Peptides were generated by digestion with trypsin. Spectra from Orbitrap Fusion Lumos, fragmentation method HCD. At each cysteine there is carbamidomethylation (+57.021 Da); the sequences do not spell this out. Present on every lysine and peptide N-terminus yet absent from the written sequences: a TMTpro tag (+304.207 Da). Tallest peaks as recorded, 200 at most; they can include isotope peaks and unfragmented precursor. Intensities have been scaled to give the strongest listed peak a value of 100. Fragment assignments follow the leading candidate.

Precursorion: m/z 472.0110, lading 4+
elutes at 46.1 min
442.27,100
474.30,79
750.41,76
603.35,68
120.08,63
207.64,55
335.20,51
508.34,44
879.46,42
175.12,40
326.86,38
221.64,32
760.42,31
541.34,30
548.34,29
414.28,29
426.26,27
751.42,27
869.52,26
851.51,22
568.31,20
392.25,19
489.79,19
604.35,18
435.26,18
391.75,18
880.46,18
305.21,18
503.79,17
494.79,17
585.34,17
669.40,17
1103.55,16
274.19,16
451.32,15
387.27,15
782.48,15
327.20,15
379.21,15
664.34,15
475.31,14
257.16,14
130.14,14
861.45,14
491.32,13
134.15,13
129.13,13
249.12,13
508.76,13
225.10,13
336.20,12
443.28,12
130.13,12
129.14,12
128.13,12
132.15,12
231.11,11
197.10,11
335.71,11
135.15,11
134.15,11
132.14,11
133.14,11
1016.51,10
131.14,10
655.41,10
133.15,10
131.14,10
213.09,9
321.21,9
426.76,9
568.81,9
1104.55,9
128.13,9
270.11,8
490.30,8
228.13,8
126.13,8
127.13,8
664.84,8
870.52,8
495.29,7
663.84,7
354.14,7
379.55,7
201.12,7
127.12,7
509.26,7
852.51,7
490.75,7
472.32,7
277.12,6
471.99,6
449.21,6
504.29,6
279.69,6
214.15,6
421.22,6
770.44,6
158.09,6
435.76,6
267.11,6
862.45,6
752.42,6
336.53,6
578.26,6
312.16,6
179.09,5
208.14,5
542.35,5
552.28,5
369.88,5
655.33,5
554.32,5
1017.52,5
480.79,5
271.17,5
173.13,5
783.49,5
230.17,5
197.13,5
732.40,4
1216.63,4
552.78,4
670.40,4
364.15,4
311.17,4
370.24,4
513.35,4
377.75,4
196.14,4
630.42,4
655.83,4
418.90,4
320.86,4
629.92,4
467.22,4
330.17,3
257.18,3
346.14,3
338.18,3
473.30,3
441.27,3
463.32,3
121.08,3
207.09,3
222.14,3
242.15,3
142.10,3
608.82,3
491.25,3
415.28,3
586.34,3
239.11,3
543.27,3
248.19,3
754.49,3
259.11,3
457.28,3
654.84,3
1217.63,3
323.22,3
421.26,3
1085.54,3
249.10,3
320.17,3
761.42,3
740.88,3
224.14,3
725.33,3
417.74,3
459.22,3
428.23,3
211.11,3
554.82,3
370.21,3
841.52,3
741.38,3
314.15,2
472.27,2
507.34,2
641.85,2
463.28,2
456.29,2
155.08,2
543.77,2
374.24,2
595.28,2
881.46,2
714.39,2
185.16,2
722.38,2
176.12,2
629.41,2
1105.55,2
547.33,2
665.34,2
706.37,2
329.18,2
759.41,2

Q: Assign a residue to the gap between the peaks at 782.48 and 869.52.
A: For a gap of 87.04, the match is serine (S), with residue mass 87.03.

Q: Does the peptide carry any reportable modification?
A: No.

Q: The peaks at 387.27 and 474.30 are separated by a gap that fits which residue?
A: The residue matching the gap of 87.03 is serine (S), residue mass 87.03.

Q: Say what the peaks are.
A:
| m/z | ion |
|---|---|
| 175.12 | y(1) |
| 274.19 | y(2) |
| 387.27 | y(3) |
| 474.30 | y(4) |
| 603.35 | y(5) |
| 750.41 | y(6) |
| 879.46 | y(7) |
| 1016.51 | y(8) |
| 508.76 | y(8)²⁺ |
| 1103.55 | y(9) |
| 552.28 | y(9)²⁺ |
| 1216.63 | y(10) |
| 608.82 | y(10)²⁺ |
| 722.38 | y(12)²⁺ |
| 442.27 | b(1) |
| 221.64 | b(1)²⁺ |
| 541.34 | b(2) |
| 271.17 | b(2)²⁺ |
| 669.40 | b(3) |
| 335.20 | b(3)²⁺ |
| 782.48 | b(4) |
| 391.75 | b(4)²⁺ |
| 869.52 | b(5) |
| 435.26 | b(5)²⁺ |
| 503.79 | b(6)²⁺ |
| 336.20 | b(6)³⁺ |
| 568.31 | b(7)²⁺ |
| 379.21 | b(7)³⁺ |
| 641.85 | b(8)²⁺ |
| 428.23 | b(8)³⁺ |
| 706.37 | b(9)²⁺ |
| 158.09 | y(1)-NH3 |
| 257.16 | y(2)-NH3 |
| 370.24 | y(3)-NH3 |
| 456.29 | y(4)-H2O |
| 457.28 | y(4)-NH3 |
| 585.34 | y(5)-H2O |
| 732.40 | y(6)-H2O |
| 861.45 | y(7)-H2O |
| 1085.54 | y(9)-H2O |
| 543.27 | y(9)-H2O²⁺ |
| 663.84 | y(11)-H2O²⁺ |
| 664.34 | y(11)-NH3²⁺ |
| 851.51 | b(5)-H2O |
| 426.26 | b(5)-H2O²⁺ |
| 494.79 | b(6)-H2O²⁺ |
| 740.88 | b(10)-H2O²⁺ |
| 414.28 | a(1) |
| 513.35 | a(2) |
| 754.49 | a(4) |
| 841.52 | a(5) |
| 173.13 | int(LS-CO) |
| 197.10 | int(SH-CO) |
| 201.12 | int(LS) |
| 207.09 | int(SH-H2O) |
| 214.15 | int(QL-CO) |
| 225.10 | int(SH) |
| 228.13 | int(VQ) |
| 239.11 | int(HE-CO) |
| 242.15 | int(QL) |
| 249.10 | int(HE-H2O) |
| 249.12 | int(EF-CO) |
| 259.11 | int(EF-H2O) |
| 267.11 | int(HE) |
| 277.12 | int(EF) |
| 311.17 | int(QLS-H2O) |
| 312.16 | int(ESL-H2O) |
| 320.17 | int(LSH-H2O) |
| 329.18 | int(QLS) |
| 330.17 | int(ESL) |
| 338.18 | int(LSH) |
| 346.14 | int(FES-H2O) |
| 354.14 | int(SHE) |
| 364.15 | int(FES) |
| 467.22 | int(LSHE) |
| 120.08 | F immonium |
| 305.21 | whole tag |
| 126.13 | reporter ion |
| 127.12 | reporter ion |
| 127.13 | reporter ion |
| 128.13 | reporter ion |
| 128.13 | reporter ion |
| 129.13 | reporter ion |
| 129.14 | reporter ion |
| 130.13 | reporter ion |
| 130.14 | reporter ion |
| 131.14 | reporter ion |
| 131.14 | reporter ion |
| 132.14 | reporter ion |
| 132.15 | reporter ion |
| 133.14 | reporter ion |
| 133.15 | reporter ion |
| 134.15 | reporter ion |
| 134.15 | reporter ion |
| 135.15 | reporter ion |
| 121.08 | F immonium iso1 |
| 176.12 | y(1) iso1 |
| 222.14 | b(1)²⁺ iso1 |
| 335.71 | b(3)²⁺ iso1 |
| 336.53 | b(6)³⁺ iso1 |
| 379.55 | b(7)³⁺ iso1 |
| 415.28 | a(1) iso1 |
| 426.76 | b(5)-H2O²⁺ iso1 |
| 435.76 | b(5)²⁺ iso1 |
| 443.28 | b(1) iso1 |
| 475.31 | y(4) iso1 |
| 495.29 | b(6)-H2O²⁺ iso1 |
| 504.29 | b(6)²⁺ iso1 |
| 509.26 | y(8)²⁺ iso1 |
| 542.35 | b(2) iso1 |
| 543.77 | y(9)-H2O²⁺ iso1 |
| 552.78 | y(9)²⁺ iso1 |
| 568.81 | b(7)²⁺ iso1 |
| 586.34 | y(5)-H2O iso1 |
| 604.35 | y(5) iso1 |
| 664.84 | y(11)-NH3²⁺ iso1 |
| 665.34 | y(11)-NH3²⁺ iso2 |
| 670.40 | b(3) iso1 |
| 741.38 | b(10)-H2O²⁺ iso1 |
| 751.42 | y(6) iso1 |
| 752.42 | y(6) iso2 |
| 783.49 | b(4) iso1 |
| 852.51 | b(5)-H2O iso1 |
| 862.45 | y(7)-H2O iso1 |
| 870.52 | b(5) iso1 |
| 880.46 | y(7) iso1 |
| 881.46 | y(7) iso2 |
| 1017.52 | y(8) iso1 |
| 1104.55 | y(9) iso1 |
| 1105.55 | y(9) iso2 |
| 1217.63 | y(10) iso1 |

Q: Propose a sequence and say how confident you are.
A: HVQLSHEFESLVR, near certain